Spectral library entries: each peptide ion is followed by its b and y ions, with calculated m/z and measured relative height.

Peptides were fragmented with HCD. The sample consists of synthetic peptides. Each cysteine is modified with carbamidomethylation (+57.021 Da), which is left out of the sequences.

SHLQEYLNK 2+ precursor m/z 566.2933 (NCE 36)
147.11 : 13.0 (y1)
225.10 : 100.0 (b2)
261.16 : 27.0 (y2)
338.18 : 30.0 (b3)
374.24 : 10.0 (y3)
466.24 : 10.0 (b4)
522.78 : 5.0 (y8^2+)
537.30 : 9.0 (y4)
595.28 : 24.0 (b5)
666.35 : 5.0 (y5)
758.35 : 13.0 (b6)
794.40 : 6.0 (y6)
871.43 : 3.0 (b7)
907.49 : 13.0 (y7)

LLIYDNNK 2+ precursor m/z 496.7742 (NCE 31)
147.11 : 2.0 (y1)
227.18 : 69.0 (b2)
261.16 : 10.0 (y2)
340.26 : 3.0 (b3)
375.20 : 22.0 (y3)
383.69 : 4.0 (y6^2+)
490.23 : 31.0 (y4)
653.29 : 83.0 (y5)
766.37 : 100.0 (y6)
879.46 : 17.0 (y7)

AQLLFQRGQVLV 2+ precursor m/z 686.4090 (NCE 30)
118.09 : 2.0 (y1)
200.10 : 100.0 (b2)
231.17 : 36.0 (y2)
313.19 : 69.0 (b3)
330.24 : 3.0 (y3)
426.27 : 12.0 (b4)
521.79 : 32.0 (b9^2+)
571.33 : 21.0 (b10^2+)
573.34 : 3.0 (b5)
627.87 : 2.0 (b11^2+)
671.42 : 8.0 (y6)
799.48 : 21.0 (y7)
857.50 : 6.0 (b7)
914.52 : 6.0 (b8)
946.55 : 59.0 (y8)
1042.58 : 29.0 (b9)
1059.63 : 41.0 (y9)
1141.65 : 39.0 (b10)
1172.71 : 35.0 (y10)
1254.73 : 2.0 (b11)

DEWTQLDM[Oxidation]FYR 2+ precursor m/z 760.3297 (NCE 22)
175.12 : 25.0 (y1)
245.08 : 24.0 (b2)
338.18 : 18.0 (y2)
431.16 : 47.0 (b3)
485.25 : 17.0 (y3)
494.73 : 5.0 (y7^2+)
532.20 : 39.0 (b4)
545.26 : 9.0 (y8^2+)
632.29 : 16.0 (y4)
638.29 : 100.0 (y9^2+)
660.26 : 17.0 (b5)
747.31 : 77.0 (y5)
773.35 : 25.0 (b6)
860.40 : 72.0 (y6)
888.37 : 5.0 (b7)
988.46 : 65.0 (y7)
1035.41 : 5.0 (b8)
1089.50 : 77.0 (y8)
1182.48 : 5.0 (b9)
1275.58 : 11.0 (y9)
1345.54 : 5.0 (b10)

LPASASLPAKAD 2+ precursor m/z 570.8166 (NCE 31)
134.04 : 3.0 (y1)
205.08 : 9.0 (y2)
211.14 : 29.0 (b2)
282.18 : 16.0 (b3)
333.18 : 20.0 (y3)
369.21 : 10.0 (b4)
404.21 : 5.0 (y4)
430.23 : 2.0 (y9^2+)
440.25 : 8.0 (b5)
468.78 : 1.0 (b10^2+)
501.27 : 95.0 (y5)
504.30 : 9.0 (b11^2+)
514.27 : 100.0 (y11^2+)
527.28 : 19.0 (b6)
614.35 : 15.0 (y6)
640.37 : 14.0 (b7)
701.38 : 24.0 (y7)
737.42 : 1.0 (b8)
772.42 : 18.0 (y8)
808.46 : 10.0 (b9)
859.45 : 41.0 (y9)
930.49 : 41.0 (y10)
936.55 : 1.0 (b10)
1027.54 : 15.0 (y11)

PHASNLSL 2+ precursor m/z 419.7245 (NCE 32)
110.07 : 12.0 (immonium H)
132.10 : 78.0 (y1)
219.13 : 69.0 (y2)
235.12 : 77.0 (b2)
254.12 : 4.0 (b5^2+)
306.16 : 19.0 (b3)
310.66 : 2.0 (b6^2+)
354.18 : 5.0 (b7^2+)
393.19 : 13.0 (b4)
507.23 : 100.0 (b5)
620.32 : 56.0 (b6)
707.35 : 8.0 (b7)

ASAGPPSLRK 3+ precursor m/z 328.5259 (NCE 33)
147.11 : 11.0 (y1)
159.08 : 16.0 (b2)
287.14 : 2.0 (b4)
300.70 : 13.0 (y5^2+)
303.21 : 2.0 (y2)
349.22 : 23.0 (y6^2+)
377.73 : 5.0 (y7^2+)
413.25 : 1.0 (y8^2+)
416.30 : 4.0 (y3)
503.33 : 16.0 (y4)
600.38 : 100.0 (y5)
697.44 : 9.0 (y6)
754.46 : 8.0 (y7)

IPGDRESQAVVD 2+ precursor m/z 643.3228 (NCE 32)
134.04 : 2.0 (y1)
211.14 : 4.0 (b2)
233.11 : 55.0 (y2)
332.18 : 2.0 (y3)
442.22 : 22.0 (b8^2+)
477.74 : 100.0 (b9^2+)
527.27 : 33.0 (b10^2+)
539.29 : 1.0 (b5)
576.80 : 4.0 (b11^2+)
586.78 : 9.0 (y11^2+)
668.34 : 1.0 (b6)
755.37 : 2.0 (b7)
883.43 : 9.0 (b8)
903.45 : 1.0 (y8)
954.46 : 63.0 (b9)
1053.53 : 67.0 (b10)
1075.50 : 10.0 (y10)
1172.55 : 12.0 (y11)

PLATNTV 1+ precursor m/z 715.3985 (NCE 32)
211.14 : 82.0 (b2)
219.13 : 15.0 (y2)
282.18 : 100.0 (b3)
333.18 : 9.0 (y3)
383.23 : 49.0 (b4)
497.27 : 27.0 (b5)
505.26 : 6.0 (y5)
598.32 : 21.0 (b6)
618.35 : 2.0 (y6)

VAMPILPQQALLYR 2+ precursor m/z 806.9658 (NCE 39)
171.11 : 14.0 (b2)
175.12 : 15.0 (y1)
338.18 : 3.0 (y2)
399.21 : 3.0 (b4)
451.27 : 2.0 (y3)
494.78 : 8.0 (y8^2+)
564.35 : 4.0 (y4)
635.39 : 5.0 (y5)
763.45 : 7.0 (y6)
891.50 : 6.0 (y7)
988.56 : 100.0 (y8)
1101.64 : 22.0 (y9)
1214.73 : 6.0 (y10)
1311.78 : 28.0 (y11)